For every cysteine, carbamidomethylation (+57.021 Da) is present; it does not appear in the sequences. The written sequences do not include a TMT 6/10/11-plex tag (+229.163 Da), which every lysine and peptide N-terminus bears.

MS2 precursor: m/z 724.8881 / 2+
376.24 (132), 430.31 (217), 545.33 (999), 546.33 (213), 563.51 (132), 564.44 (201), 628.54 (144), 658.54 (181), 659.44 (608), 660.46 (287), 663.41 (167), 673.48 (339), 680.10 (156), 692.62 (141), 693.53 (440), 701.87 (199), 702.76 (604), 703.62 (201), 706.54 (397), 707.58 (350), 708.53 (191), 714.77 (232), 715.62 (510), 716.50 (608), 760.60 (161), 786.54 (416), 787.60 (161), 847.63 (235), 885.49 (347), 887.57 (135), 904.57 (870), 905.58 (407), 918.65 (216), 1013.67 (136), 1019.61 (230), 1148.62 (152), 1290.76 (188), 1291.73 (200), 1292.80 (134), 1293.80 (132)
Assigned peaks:
430.31: b2
545.33: b3
564.44: y4
663.41: y5
673.48: b4
715.62: precursor-H2O^2+
786.54: b5
787.60: b5 iso1
885.49: b6
887.57: y7-NH3
904.57: y7
905.58: y7 iso1
1013.67: b7
1019.61: y8
1148.62: y9
Proposed sequence: AEDQIVQNFR
Assignment confidence: 99%
Mods: only the fixed ones | Molecular formula: C60[13C]4H102N17[15N]O20 | Theoretical neutral mass: 1447.7622 Da | Error: -0.4 ppm | Backbone bonds with an ion: 7 of 9 | Residues the ladder does not order: N8-R10

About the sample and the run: Derived from Synechococcus elongatus PCC 7942 = FACHB-805. Experimental condition: strain: PCC 7942; time: dawn; extract: insoluble pellet fraction. The protein sample was treated with trypsin for digestion. MS instrument: Orbitrap Fusion Lumos | fragmentation: CID. Fragments were measured at unit resolution, so match them within 0.5 m/z.